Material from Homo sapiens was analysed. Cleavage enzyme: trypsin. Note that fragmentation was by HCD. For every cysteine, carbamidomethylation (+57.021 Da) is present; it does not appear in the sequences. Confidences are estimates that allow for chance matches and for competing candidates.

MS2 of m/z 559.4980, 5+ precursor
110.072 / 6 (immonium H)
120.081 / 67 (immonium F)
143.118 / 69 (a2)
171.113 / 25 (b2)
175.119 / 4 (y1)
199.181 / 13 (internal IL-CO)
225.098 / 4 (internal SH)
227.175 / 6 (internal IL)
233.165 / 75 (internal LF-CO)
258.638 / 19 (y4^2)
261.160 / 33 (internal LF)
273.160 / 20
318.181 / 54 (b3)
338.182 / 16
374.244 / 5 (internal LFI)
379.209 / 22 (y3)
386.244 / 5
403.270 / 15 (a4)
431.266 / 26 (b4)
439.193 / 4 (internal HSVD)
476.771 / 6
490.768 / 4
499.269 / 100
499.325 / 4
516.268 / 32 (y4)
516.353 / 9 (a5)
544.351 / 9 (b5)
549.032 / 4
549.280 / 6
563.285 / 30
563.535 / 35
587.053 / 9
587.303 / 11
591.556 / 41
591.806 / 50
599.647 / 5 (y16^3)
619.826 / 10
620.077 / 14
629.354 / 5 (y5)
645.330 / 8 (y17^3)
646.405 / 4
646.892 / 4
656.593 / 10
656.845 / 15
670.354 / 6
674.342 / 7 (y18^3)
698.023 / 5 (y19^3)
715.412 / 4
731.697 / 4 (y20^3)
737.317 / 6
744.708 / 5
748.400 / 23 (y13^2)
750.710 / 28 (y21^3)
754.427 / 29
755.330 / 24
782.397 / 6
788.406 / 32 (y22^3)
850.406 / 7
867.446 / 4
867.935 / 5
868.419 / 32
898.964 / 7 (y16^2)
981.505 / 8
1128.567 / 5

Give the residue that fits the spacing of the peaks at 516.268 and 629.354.
The gap is 113.086, which matches leucine or isoleucine (L/I), residue mass 113.084.

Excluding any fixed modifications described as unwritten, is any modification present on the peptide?
Nope.

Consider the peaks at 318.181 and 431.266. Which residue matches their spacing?
The gap amounts to 113.085; the matching residue is leucine or isoleucine (L/I) at residue mass 113.084.

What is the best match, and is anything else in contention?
{"GLFILGTASHSVDYRKSAGGFIHGFR": "99%"}

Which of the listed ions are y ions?
y1, y3, y4, y5, y13, y16, y17, y18, y19, y20, y21 and y22.